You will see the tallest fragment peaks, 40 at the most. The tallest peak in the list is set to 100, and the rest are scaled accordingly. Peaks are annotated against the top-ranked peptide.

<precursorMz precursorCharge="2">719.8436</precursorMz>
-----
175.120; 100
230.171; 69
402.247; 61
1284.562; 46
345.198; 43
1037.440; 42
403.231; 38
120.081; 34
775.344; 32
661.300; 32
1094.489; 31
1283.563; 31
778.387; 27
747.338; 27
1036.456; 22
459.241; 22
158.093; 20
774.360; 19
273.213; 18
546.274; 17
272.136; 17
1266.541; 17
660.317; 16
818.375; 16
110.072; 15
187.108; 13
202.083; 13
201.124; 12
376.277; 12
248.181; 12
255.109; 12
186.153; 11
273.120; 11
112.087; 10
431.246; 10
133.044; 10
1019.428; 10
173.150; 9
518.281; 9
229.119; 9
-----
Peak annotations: y1 +R (175.120), y3 +LN (402.247), y6 +NFD (778.387), y9 +NSN(deam) (1094.489), b1 +(tmt)-N(deam) (345.198), b2 +N (459.241), b3 +S (546.274), b4 +N(deam) (661.300), b5 +N (775.344), b7 +FD (1037.440), y1-NH3 (158.093), y2-NH3 (272.136), b7-H2O (1019.428), a2 (431.246), a3 (518.281), a5 (747.338), int. DL-CO (201.124), int. NS (202.083), int. DL (229.119), R-NH3 immonium (112.087), F immonium (120.081), cleaved tag (230.171)
Best match: (tmt)-N(deam)NSN(deam)NFDLNR [more likely than not]; (tmt)-N(deam)NSNNFDLN(deam)R [less likely]
From protein: Carboxypeptidase D (Cpd, O89001) | Protein's organism: Mus musculus | Precursor neutral mass: 1437.673 Da

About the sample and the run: The sample was obtained from Mus musculus.